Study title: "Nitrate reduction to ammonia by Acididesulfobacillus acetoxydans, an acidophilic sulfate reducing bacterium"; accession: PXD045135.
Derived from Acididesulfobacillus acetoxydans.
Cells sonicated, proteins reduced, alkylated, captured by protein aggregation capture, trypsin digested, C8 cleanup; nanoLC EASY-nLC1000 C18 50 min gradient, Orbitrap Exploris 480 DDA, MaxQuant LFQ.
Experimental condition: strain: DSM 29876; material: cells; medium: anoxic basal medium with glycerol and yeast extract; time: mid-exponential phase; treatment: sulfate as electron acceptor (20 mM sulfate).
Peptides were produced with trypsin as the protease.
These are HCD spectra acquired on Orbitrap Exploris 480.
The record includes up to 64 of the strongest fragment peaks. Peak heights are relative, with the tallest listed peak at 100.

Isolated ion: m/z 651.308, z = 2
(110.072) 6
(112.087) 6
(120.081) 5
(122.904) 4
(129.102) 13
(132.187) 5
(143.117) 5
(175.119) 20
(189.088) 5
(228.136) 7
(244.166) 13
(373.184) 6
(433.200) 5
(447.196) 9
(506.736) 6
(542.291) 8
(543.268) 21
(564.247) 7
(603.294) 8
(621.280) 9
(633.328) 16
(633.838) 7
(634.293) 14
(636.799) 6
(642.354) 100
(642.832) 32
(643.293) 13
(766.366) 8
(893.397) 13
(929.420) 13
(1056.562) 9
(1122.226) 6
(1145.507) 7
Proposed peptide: SERYYGHFSR
Estimated probability: 99%
PTMs: none | Chemical formula: C58H80N18O17 | Calculated mass: 1300.5949 Da | Explained intensity: 31% | Backbone bonds with an ion: 6 of 9 | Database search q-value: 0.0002 | Protein match: Hsp20/alpha crystallin family (DEACI_1745, A0A8S0X6J1) | Residues: 91-100 | Taxon: Acididesulfobacillus acetoxydans | Observed mass: 1300.601 Da
Peaks accounted for:
110.07	immonium H
112.09	immonium R-NH3
120.08	immonium F
175.12	y1+
189.09	a2+
373.18	b3+
447.20	b7++
543.27	y8++
564.25	b9++
603.29	y5+
766.37	y6+
893.40	b7+
929.42	y7+